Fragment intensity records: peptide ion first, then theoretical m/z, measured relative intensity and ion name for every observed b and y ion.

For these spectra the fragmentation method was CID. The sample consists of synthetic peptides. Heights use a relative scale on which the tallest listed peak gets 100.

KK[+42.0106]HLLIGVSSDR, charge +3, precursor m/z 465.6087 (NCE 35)
388.263 | 100% [b6^2]; 620.300 | 87% [y6]; 331.721 | 57% [b5^2]; 416.774 | 38% [b7^2]; 662.435 | 33% [b5]; 733.384 | 32% [y7]; 509.824 | 20% [b9^2]; 367.196 | 19% [y7^2]; 549.351 | 17% [b4]; 563.278 | 17% [y5];
377.178 | 11% [y3]; 175.119 | 8% [y1]; 436.267 | 6% [b3]; 610.854 | 5% [b11^2]; 275.179 | 4% [b4^2]; 775.519 | 4% [b6]; 282.143 | 3% [y5^2]; 633.862 | 3% [y11^2]; 832.540 | 3% [b7]; 290.146 | 2% [y2];
423.738 | 2% [y8^2]; 553.340 | 2% [b10^2]; 846.468 | 1% [y8]

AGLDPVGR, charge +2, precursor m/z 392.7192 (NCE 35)
428.262 | 100% [y4]; 357.177 | 68% [b4]; 543.289 | 52% [y5]; 328.690 | 24% [y6^2]; 242.150 | 16% [b3]; 214.634 | 12% [y4^2]; 656.373 | 6% [y6]; 232.140 | 4% [y2]; 553.298 | 3% [b6]; 713.394 | 3% [y7];
129.066 | 2% [b2]; 175.119 | 2% [y1]; 272.148 | 2% [y5^2]; 331.209 | 2% [y3]

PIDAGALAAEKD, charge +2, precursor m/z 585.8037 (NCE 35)
960.463 | 100% [y10]; 533.257 | 39% [y5]; 774.399 | 34% [y8]; 326.171 | 27% [b3]; 909.468 | 27% [b10]; 845.436 | 23% [y9]; 462.219 | 16% [y4]; 359.193 | 14% [y7^2]; 397.208 | 14% [b4]; 525.267 | 14% [b6];
646.341 | 14% [y6]; 519.285 | 13% [b11^2]; 709.388 | 12% [b8]; 211.144 | 11% [b2]; 638.351 | 11% [b7]; 717.378 | 8% [y7]; 1073.547 | 8% [y11]; 262.140 | 7% [y2]; 780.425 | 7% [b9]; 391.182 | 6% [y3];
454.230 | 6% [b5]; 480.735 | 4% [y10^2]; 537.277 | 4% [y11^2]; 387.703 | 2% [y8^2]

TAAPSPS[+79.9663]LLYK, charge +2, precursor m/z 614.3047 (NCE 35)
492.744 | 100% [y8^2]; 528.262 | 86% [y9^2]; 984.480 | 84% [y8]; 244.129 | 24% [b3]; 444.217 | 23% [y7^2]; 800.395 | 11% [y6]; 1055.517 | 10% [y9]; 887.427 | 7% [y7]; 428.214 | 4% [b5]; 536.344 | 4% [y4];
703.343 | 4% [y5]; 1081.497 | 4% [b10]; 310.176 | 3% [y2]; 341.182 | 2% [b4]; 352.175 | 2% [y5^2]; 400.701 | 2% [y6^2]; 525.267 | 2% [b6]; 563.781 | 2% [y10^2]; 692.265 | 2% [b7]; 423.260 | 1% [y3];
805.349 | 1% [b8]; 918.433 | 1% [b9]

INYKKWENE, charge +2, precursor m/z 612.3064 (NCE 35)
555.764 | 100% [y8^2]; 833.415 | 67% [y6]; 996.479 | 63% [y7]; 498.743 | 62% [y7^2]; 538.780 | 55% [b8^2]; 705.320 | 55% [y5]; 962.509 | 39% [b7]; 577.225 | 38% [y4]; 228.134 | 30% [b2]; 391.146 | 16% [y3];
647.388 | 16% [b5]; 262.103 | 15% [y2]; 519.293 | 12% [b4]; 481.758 | 11% [b7^2]; 1076.552 | 10% [b8]; 1110.521 | 9% [y8]; 417.237 | 5% [b6^2]; 353.164 | 2% [y5^2]; 260.150 | 1% [b4^2]

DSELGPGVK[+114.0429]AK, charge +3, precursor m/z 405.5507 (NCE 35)
385.730 | 100% [y7^2]; 442.272 | 43% [y8^2]; 506.793 | 36% [y9^2]; 357.219 | 20% [y6^2]; 332.109 | 13% [b3]; 550.309 | 11% [y10^2]; 445.193 | 10% [b4]; 203.066 | 9% [b2]; 460.288 | 4% [y3]; 230.648 | 2% [y3^2];
502.214 | 2% [b5]; 616.378 | 2% [y5]; 499.251 | 1% [b9^2]; 770.452 | 1% [y7]

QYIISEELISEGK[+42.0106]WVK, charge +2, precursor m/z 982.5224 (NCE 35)
875.462 | 100% [y7]; 659.388 | 35% [y5]; 1089.583 | 34% [b9]; 1446.747 | 28% [y12]; 788.430 | 26% [y6]; 1101.630 | 17% [y9]; 1230.673 | 16% [y10]; 432.261 | 13% [y3]; 1559.832 | 13% [y13]; 988.546 | 12% [y8];
1532.784 | 11% [b13]; 1176.615 | 10% [b10]; 602.366 | 9% [y4]; 863.415 | 9% [b7]; 1359.715 | 9% [y11]; 405.213 | 8% [b3]; 1817.932 | 8% [b15]; 1672.916 | 6% [y14]; 1362.679 | 5% [b12]; 518.297 | 4% [b4];
1305.657 | 4% [b11]; 1718.864 | 4% [b14]; 734.372 | 3% [b6]; 909.470 | 2% [b15^2]; 918.493 | 2% [y15^2]; 292.129 | 1% [b2]; 605.329 | 1% [b5]; 836.961 | 1% [y14^2]; 859.935 | 1% [b14^2]

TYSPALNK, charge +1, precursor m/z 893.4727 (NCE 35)
542.330 | 100% [y5]; 629.362 | 52% [y6]; 374.240 | 12% [y3]; 633.324 | 12% [b6]; 747.367 | 7% [b7]; 520.240 | 5% [b5]; 445.277 | 4% [y4]; 261.156 | 3% [y2]; 792.425 | 2% [y7]; 449.203 | 1% [b4]

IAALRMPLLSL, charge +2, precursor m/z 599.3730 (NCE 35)
533.826 | 100% [b10^2]; 979.612 | 95% [b9]; 866.528 | 44% [b8]; 219.134 | 42% [y2]; 542.355 | 42% [y5]; 656.391 | 42% [b6]; 490.310 | 35% [b9^2]; 525.351 | 25% [b5]; 1013.618 | 17% [y9]; 433.768 | 15% [b8^2];
673.395 | 15% [y6]; 507.312 | 14% [y9^2]; 829.496 | 14% [y7]; 542.831 | 13% [y10^2]; 332.218 | 10% [y3]; 942.581 | 8% [y8]; 256.166 | 5% [b3]; 1066.644 | 5% [b10]; 185.128 | 4% [b2]; 369.250 | 4% [b4];
753.444 | 4% [b7]; 445.302 | 2% [y4]; 1084.655 | 2% [y10]

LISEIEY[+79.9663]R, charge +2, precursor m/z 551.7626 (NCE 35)
876.350 | 100% [y6]; 660.275 | 18% [y4]; 227.175 | 16% [b2]; 418.149 | 10% [y2]; 438.679 | 9% [y6^2]; 443.250 | 8% [b4]; 314.207 | 4% [b3]; 547.191 | 4% [y3]; 685.377 | 4% [b6]; 495.221 | 3% [y7^2];
330.641 | 2% [y4^2]; 789.318 | 2% [y5]; 175.119 | 1% [y1]; 928.406 | 1% [b7]

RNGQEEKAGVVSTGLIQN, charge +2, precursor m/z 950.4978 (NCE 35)
884.471 | 100% [b17^2]; 1168.607 | 54% [b11]; 1069.538 | 40% [b10]; 820.442 | 35% [b16^2]; 842.411 | 30% [b7]; 913.449 | 30% [b8]; 714.317 | 24% [b6]; 763.900 | 17% [b15^2]; 456.231 | 14% [b4]; 585.274 | 14% [b5];
1526.792 | 12% [b15]; 930.525 | 11% [y9]; 732.389 | 10% [y7]; 831.457 | 10% [y8]; 1639.876 | 10% [b16]; 1356.687 | 8% [b13]; 645.357 | 7% [y6]; 707.358 | 7% [b14^2]; 970.470 | 7% [b9]; 1186.679 | 7% [y12];
1255.639 | 7% [b12]; 1444.764 | 7% [y14]; 678.847 | 6% [b13^2]; 987.547 | 6% [y10]; 628.323 | 5% [b12^2]; 1058.584 | 5% [y11]; 1315.722 | 5% [y13]; 1413.708 | 5% [b14]; 374.203 | 4% [y3]; 535.273 | 4% [b10^2];
544.309 | 4% [y5]; 1629.844 | 4% [y16]; 485.739 | 2% [b9^2]; 658.364 | 2% [y13^2]; 786.915 | 2% [y15^2]; 872.447 | 2% [y17^2]; 487.287 | 1% [y4]; 815.426 | 1% [y16^2]

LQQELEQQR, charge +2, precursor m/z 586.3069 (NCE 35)
930.464 | 100% [y7]; 560.279 | 39% [y4]; 802.405 | 33% [y6]; 242.150 | 27% [b2]; 431.236 | 25% [y3]; 673.363 | 23% [y5]; 465.736 | 16% [y7^2]; 741.378 | 15% [b6]; 612.335 | 13% [b5]; 303.178 | 12% [y2];
499.251 | 12% [b4]; 370.208 | 10% [b3]; 529.765 | 10% [y8^2]; 997.495 | 9% [b8]; 869.436 | 8% [b7]; 175.119 | 4% [y1]

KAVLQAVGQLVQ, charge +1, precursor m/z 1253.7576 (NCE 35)
1107.688 | 100% [b11]; 1008.620 | 41% [b10]; 895.536 | 17% [b9]; 710.456 | 16% [b7]; 767.477 | 6% [b8]; 611.388 | 5% [b6]; 540.350 | 2% [b5]; 714.414 | 2% [y7]; 955.557 | 2% [y9]; 1125.663 | 2% [y11];
412.292 | 1% [b4]; 842.473 | 1% [y8]